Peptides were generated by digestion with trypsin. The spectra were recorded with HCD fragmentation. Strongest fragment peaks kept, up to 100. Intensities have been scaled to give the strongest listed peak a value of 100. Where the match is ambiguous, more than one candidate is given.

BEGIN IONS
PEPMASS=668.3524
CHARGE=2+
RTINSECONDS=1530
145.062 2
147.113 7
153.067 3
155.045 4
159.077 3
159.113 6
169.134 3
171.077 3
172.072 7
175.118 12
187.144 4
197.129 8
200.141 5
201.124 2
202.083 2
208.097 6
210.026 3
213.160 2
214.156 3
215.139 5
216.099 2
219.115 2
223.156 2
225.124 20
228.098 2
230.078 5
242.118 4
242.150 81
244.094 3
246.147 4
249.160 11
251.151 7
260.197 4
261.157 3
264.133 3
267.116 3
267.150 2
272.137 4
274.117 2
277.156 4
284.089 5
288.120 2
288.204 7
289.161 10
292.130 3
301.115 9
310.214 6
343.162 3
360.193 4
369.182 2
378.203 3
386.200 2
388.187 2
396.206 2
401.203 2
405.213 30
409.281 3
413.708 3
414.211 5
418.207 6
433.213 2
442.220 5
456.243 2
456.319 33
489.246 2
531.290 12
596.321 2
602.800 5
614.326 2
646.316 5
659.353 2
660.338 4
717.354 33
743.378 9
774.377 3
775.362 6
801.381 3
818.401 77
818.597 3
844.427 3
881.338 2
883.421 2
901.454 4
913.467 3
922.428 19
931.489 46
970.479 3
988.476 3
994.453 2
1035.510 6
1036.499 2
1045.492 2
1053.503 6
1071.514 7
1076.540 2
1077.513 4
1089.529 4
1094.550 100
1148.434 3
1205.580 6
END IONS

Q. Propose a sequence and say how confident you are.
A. {"LQYITGEIENR": "very strong, 99%"}

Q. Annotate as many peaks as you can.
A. [(159.077, "int(TG)"), (175.118, "y1"), (187.144, "int(IT-CO)"), (197.129, "int(IT-H2O)"), (214.156, "a2"), (215.139, "int(IT)"), (216.099, "int(EN-CO)"), (225.124, "b2-NH3"), (242.150, "b2"), (244.094, "int(EN)"), (249.160, "int(YI-CO)"), (264.133, "int(QY-CO)"), (272.137, "y2-NH3"), (277.156, "int(YI)"), (288.120, "int(TGE)"), (289.161, "y2"), (292.130, "int(QY)"), (360.193, "int(YIT-H2O)"), (378.203, "int(YIT)"), (388.187, "b3-NH3"), (401.203, "int(ITGE)"), (405.213, "b3"), (418.207, "y3"), (531.290, "y4"), (602.800, "y10-H2O++"), (659.353, "precursor-H2O++"), (660.338, "y5"), (717.354, "y6"), (801.381, "y7-NH3"), (818.401, "y7"), (901.454, "b8-NH3"), (913.467, "y8-H2O"), (931.489, "y8"), (1076.540, "y9-H2O"), (1077.513, "y9-NH3"), (1094.550, "y9"), (1205.580, "y10-NH3")]

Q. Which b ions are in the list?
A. b2 and b3.

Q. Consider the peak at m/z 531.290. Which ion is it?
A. The signal at m/z 531.290 corresponds to y4, namely the last 4 residues (IENR), charge 1+.

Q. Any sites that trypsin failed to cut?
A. None present.

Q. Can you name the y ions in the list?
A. y1, y2, y3, y4, y5, y6, y7, y8 and y9.